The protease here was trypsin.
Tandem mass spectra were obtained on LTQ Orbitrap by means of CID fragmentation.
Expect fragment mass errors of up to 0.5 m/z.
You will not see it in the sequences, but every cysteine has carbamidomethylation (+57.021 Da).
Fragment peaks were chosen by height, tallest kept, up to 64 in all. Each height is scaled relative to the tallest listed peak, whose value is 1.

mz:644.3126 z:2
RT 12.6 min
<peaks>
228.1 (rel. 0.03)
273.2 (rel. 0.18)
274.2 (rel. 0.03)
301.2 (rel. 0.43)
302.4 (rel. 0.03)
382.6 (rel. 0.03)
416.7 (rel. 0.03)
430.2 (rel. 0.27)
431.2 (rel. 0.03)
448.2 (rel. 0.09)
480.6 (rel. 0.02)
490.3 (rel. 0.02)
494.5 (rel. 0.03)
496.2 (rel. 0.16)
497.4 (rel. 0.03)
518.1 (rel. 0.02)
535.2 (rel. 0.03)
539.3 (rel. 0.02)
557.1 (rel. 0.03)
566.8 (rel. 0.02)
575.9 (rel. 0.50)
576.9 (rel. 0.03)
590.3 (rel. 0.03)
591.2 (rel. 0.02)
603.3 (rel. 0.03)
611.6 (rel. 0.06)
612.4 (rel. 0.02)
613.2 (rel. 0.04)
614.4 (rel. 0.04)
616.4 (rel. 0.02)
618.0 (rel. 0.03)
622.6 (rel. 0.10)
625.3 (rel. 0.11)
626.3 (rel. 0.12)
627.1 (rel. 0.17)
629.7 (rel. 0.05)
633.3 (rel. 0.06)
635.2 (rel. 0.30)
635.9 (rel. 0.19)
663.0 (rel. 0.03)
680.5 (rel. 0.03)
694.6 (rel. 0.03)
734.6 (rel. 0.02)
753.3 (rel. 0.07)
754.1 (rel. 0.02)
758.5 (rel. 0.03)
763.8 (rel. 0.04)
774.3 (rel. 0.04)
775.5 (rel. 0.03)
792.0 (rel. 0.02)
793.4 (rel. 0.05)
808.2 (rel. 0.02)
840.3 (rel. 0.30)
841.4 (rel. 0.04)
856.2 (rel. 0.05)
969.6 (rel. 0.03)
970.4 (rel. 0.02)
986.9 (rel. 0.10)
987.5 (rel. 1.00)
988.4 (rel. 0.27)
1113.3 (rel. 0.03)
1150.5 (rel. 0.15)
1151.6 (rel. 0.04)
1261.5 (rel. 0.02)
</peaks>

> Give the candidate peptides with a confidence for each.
{"HYFSKEYGTR": "almost certain, 99%"}

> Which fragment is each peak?
273.2 (a2) | 301.2 (b2) | 430.2 (b3-H2O) | 431.2 (b3-H2O 13C) | 448.2 (b3) | 496.2 (y4) | 535.2 (b4) | 575.9 (y9++) | 625.3 (y5) | 635.2 (precursor-H2O++) | 753.3 (y6) | 754.1 (y6 13C) | 774.3 (b6-H2O) | 840.3 (y7) | 841.4 (y7 13C) | 970.4 (y8-NH3) | 987.5 (y8) | 988.4 (y8 13C) | 1113.3 (b9) | 1150.5 (y9) | 1151.6 (y9 13C)

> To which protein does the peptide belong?
V/A-type H+-transporting ATPase subunit C (C8U37_101252, A0A2T5IRG5), residues 244 to 253.